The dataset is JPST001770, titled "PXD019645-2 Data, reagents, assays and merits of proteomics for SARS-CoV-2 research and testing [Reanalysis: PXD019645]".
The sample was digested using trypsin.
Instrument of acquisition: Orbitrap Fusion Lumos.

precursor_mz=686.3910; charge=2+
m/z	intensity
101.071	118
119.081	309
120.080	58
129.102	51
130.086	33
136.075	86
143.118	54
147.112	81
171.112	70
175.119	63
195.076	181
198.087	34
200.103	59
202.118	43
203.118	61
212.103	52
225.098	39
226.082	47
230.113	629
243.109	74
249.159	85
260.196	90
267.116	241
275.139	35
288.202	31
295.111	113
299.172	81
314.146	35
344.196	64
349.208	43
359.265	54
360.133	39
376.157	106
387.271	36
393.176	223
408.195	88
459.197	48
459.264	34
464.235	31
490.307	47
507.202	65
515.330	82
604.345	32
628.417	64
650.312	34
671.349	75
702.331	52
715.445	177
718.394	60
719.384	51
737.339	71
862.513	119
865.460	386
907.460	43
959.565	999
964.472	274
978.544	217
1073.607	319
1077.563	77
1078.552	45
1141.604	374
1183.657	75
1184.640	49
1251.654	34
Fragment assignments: 175.12 y1, 288.20 y2, 387.27 y3, 515.33 y4, 628.42 y5, 715.45 y6, 862.51 y7, 959.57 y8, 1073.61 y9, 171.11 b2, 299.17 b3, 1183.66 y10-H2O, 1184.64 y10-NH3, 143.12 a2, 314.15 int(AQN), 101.07 Imm-Q, 120.08 Imm-F
Potential peptides:
* VAQNPFSIQVIR (0.99)
Calculated mass: 1370.7670 Da | Mass error: +0.3 ppm | Share of listed intensity explained: 33% | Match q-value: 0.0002 | Measured neutral mass: 1370.767 Da | Residues the ladder does not order: V1-A2